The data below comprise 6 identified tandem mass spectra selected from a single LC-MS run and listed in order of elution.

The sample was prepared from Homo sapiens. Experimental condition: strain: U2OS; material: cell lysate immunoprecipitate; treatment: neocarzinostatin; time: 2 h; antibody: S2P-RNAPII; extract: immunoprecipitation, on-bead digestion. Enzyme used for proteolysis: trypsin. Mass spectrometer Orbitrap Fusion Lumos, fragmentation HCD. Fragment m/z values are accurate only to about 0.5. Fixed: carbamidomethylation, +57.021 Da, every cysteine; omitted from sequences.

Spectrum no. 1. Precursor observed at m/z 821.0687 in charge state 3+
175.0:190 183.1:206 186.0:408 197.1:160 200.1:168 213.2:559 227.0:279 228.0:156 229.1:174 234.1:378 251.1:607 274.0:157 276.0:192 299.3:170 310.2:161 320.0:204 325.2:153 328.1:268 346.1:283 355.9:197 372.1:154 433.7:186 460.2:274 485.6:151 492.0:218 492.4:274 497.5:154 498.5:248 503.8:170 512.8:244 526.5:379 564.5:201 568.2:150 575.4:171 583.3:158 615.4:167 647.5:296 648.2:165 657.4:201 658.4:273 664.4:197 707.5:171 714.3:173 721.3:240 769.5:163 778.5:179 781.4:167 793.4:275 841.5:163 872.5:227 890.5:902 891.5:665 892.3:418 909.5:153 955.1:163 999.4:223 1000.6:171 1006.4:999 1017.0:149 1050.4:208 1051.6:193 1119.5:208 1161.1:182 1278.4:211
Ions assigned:
- y2 +SK, 234.1
- y4 +EE, 492.4
- y6 +TA, 664.4
- y7 +E, 793.4
- y8 +P, 890.5
- y9 +C, 1050.4
- b2 +LH, 251.1
- b4 +KF, 526.5
- b5++ +E, 328.1
- b8 +LAC, 999.4
- y3-NH3, 346.1
- y8-H2O, 872.5
- y8 13C, 891.5
- b8 13C, 1000.6
Top candidate: LHKFELACLANLCPETAEESK via the M+1 peak, 99%
Protein's organism: Homo sapiens

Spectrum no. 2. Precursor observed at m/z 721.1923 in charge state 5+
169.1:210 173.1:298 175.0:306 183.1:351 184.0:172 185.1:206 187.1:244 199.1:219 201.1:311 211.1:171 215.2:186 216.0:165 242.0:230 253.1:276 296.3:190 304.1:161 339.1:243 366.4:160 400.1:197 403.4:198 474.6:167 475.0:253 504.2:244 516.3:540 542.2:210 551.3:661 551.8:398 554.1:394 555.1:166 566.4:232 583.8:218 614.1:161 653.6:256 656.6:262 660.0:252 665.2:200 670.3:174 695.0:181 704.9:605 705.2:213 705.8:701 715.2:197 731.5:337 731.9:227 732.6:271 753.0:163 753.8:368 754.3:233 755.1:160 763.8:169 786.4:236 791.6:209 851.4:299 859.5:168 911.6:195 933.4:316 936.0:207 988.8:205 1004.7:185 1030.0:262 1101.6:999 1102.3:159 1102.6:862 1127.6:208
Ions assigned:
- y1 +R, 175.0
- y2 +E, 304.1
- y4 +LV, 516.3
- y6 +SK, 731.5
- y6++, 366.4
- y8 +SD, 933.4
- y10 +PA, 1101.6
- y10++, 551.3
- y12++ +PL, 656.6
- y13++ +P, 704.9
- y20+++, 753.8
- b2 +VT, 201.1
- b6, 670.3
- b10, 1127.6
- b19+++, 731.9
- b2-H2O, 183.1
- a2, 173.1
Top candidate: VTIKIDENDVSKPLQIFHDPPLPASDSKLVER via the M+1 peak, 99%
Protein's organism: Homo sapiens

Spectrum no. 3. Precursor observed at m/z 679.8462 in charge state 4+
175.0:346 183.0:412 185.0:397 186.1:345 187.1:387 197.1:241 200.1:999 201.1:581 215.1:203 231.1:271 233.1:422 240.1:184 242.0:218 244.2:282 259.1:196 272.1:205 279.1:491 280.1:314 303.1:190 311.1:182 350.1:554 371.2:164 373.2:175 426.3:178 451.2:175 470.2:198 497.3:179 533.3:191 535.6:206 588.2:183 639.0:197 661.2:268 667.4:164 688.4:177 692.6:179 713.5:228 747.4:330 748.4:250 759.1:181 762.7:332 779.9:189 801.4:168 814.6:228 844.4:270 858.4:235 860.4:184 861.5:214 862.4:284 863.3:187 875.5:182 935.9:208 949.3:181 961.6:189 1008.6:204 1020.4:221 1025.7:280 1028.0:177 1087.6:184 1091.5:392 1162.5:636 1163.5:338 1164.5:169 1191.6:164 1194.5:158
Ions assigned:
- y1 +R, 175.0
- y2 +Q, 303.1
- y8, 1020.4
- y9 +A, 1091.5
- y10 +A, 1162.5
- y15++, 858.4
- b2 +AQ, 200.1
- b7, 801.4
- b13++, 713.5
- a8, 844.4
- y10 13C, 1163.5
Top candidate: AQITEEEAKLLAQKAAEAEQEMQR via the M+1 peak, 90%
Protein's organism: Homo sapiens

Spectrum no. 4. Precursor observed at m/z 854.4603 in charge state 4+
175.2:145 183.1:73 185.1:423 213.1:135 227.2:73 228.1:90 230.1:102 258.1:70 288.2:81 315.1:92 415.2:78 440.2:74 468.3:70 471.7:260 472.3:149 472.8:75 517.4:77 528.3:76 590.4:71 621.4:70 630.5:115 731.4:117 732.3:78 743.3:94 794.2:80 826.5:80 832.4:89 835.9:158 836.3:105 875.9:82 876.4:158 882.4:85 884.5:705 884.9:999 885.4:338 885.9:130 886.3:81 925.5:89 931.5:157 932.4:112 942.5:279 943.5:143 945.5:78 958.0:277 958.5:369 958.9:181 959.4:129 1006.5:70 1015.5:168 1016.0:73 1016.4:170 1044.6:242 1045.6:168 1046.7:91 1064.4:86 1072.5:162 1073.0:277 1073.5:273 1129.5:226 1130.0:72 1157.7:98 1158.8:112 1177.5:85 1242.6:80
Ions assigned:
- y1 +R, 175.2
- y2 +L, 288.2
- y7, 942.5
- y7++, 471.7
- y10++ +AID, 621.4
- y14++, 835.9
- y15++ +P, 884.9
- y16++ +F, 958.0
- y17++ +D, 1015.5
- y18++ +N, 1073.0
- y19++ +L, 1129.5
- y21++ +LI, 1242.6
- b2 +LV, 213.1
- b4 +SD, 415.2
- b5 +L, 528.3
- b8 +KQF, 931.5
- b9 +L, 1044.6
- b10 +I, 1157.7
- y7-NH3, 925.5
- y17-H2O++, 1006.5
- a2, 185.1
- b8 13C, 932.4
- y7 13C, 943.5
- b9 13C, 1045.6
Top candidate: LVSDLKQFLILNDFPSVNEAIDQRNQQLR via the M+1 peak, 85%; else LVSDLKQFLILNDFPSVN(+0.98)EAIDQRNQQLR, 5%
Protein's organism: Homo sapiens

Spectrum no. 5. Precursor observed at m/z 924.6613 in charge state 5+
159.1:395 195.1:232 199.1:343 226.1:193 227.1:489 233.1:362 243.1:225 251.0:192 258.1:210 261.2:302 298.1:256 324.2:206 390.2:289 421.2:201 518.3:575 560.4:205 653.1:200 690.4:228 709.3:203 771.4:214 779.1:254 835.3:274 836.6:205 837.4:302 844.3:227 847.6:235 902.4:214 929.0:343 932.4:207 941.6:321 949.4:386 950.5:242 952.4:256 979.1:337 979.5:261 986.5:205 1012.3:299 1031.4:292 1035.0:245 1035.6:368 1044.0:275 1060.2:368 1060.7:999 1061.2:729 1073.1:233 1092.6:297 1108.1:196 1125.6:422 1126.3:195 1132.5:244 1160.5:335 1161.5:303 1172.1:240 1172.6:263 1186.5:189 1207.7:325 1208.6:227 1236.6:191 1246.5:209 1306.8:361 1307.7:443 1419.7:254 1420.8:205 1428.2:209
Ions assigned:
- y8, 1035.6
- y8++, 518.3
- y10 +GD, 1207.7
- y11 +V, 1306.8
- y12 +L, 1419.7
- y13++ +H, 779.1
- y17++, 979.1
- y20++ +EQQ, 1172.1
- y21++ +E, 1236.6
- y24++ +PTW, 1428.2
- y27+++ +PPE, 1060.2
- b2 +FL, 261.2
- b3 +E, 390.2
- b6 +WMQ, 835.3
- b7 +N, 949.4
- b10 +PEA, 1246.5
- y2-NH3, 258.1
- b2-H2O, 243.1
- b7-NH3, 932.4
- a2, 233.1
- immonium W, 159.1
- b7 13C, 950.5
- y10 13C, 1208.6
- y12 13C, 1420.8
Top candidate: FLEWMQNPEAPPPPEPTWEEQQTSVLHLVGDNFRETLKK via the M+1 peak, 85%
Protein's organism: Homo sapiens

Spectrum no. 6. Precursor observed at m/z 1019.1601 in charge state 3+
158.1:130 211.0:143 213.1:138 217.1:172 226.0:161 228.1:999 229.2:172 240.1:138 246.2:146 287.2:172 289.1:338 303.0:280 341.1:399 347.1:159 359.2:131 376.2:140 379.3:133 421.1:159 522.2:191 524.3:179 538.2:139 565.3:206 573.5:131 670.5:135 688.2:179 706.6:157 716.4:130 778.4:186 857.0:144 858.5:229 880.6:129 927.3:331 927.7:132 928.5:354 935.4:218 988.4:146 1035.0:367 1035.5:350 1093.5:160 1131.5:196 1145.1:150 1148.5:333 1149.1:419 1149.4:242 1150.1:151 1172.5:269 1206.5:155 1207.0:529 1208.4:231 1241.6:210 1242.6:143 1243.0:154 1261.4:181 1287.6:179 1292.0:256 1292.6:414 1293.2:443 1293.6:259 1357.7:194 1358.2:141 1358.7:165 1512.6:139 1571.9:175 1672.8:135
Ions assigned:
- y2 +NR, 289.1
- y4 +FE, 565.3
- y11++, 688.2
- y14++ +CFW, 935.4
- y16++ +SI, 1035.0
- y18++ +NL, 1148.5
- y19++ +D, 1206.5
- y20++ +A, 1241.6
- y21++ +T, 1292.6
- b2 +IN, 228.1
- b3 +L, 341.1
- b5 +MT, 573.5
- y1-NH3, 158.1
- b2-NH3, 211.0
- y22++ or y11-H2O, 1357.7
Top candidate: INLMTADNLSICFWPTLMRPDFENR via the M+1 peak, 85%
Protein's organism: Homo sapiens